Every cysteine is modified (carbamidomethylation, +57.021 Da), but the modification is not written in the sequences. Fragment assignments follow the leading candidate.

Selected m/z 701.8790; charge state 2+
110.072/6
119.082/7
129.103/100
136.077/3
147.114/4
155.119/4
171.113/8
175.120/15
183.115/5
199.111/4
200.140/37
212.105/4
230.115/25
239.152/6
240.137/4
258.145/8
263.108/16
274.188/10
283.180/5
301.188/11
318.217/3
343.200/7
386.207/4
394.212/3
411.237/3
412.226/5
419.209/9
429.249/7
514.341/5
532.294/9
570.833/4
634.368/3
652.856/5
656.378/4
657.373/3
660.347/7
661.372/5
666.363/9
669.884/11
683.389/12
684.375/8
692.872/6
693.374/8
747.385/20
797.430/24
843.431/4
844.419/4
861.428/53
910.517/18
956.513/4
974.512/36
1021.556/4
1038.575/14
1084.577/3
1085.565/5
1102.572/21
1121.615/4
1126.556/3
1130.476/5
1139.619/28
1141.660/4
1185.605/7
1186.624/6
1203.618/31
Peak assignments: y7+ 861.428 | b2+ 200.140 | y8+ 974.512 | y10+ 1203.618 | y10-CH4SO+ 1139.619 | int(TQ) 230.115 | y7-CH4SO+ 797.430 | y9+ 1102.572 | y6+ 747.385 | y8-CH4SO+ 910.517 | y2+ 263.108 | y9-CH4SO+ 1038.575 | y6-CH4SO+ 683.389 | b3+ 301.188 | prec-CH4SO++ 669.884 | y4+ 532.294 | y3+ 419.209 | y11++ 666.363 | prec-NH3++ 693.374 | b4+ 429.249 | y10-H2O+ 1185.605 | int(TQI) 343.200 | y5+ 660.347 | prec-H2O++ 692.872 | b3-H2O+ 283.180 | b2-NH3+ 183.115 | y2-CH4SO+ 199.111 | int(TQ-H2O) 212.105 | b6+ 656.378 | b10++ 570.833 | b4-H2O+ 411.237
Top candidate: AKTQINSQLRPM(ox) (90%) / AKTQINSQLRP(ox)M (5%)
The peaks do not settle the modification site.
PTMs: oxidation on M12 | Calculated mass: 1401.7398 Da | Mass error: +2.6 ppm | Share of listed intensity explained: 63% | Cleavages seen: 10 of 11 | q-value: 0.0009 | Source protein: Laminin subunit gamma-2 (LAMC2, Q13753) | Species: Homo sapiens | Precursor neutral mass: 1401.743 Da | Specificity: one end was not made by the enzyme

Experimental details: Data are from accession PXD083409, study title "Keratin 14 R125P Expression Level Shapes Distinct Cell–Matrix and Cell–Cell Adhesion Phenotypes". Sample: Homo sapiens. Peptides were generated by digestion with trypsin. MS/MS acquired on Q Exactive HF.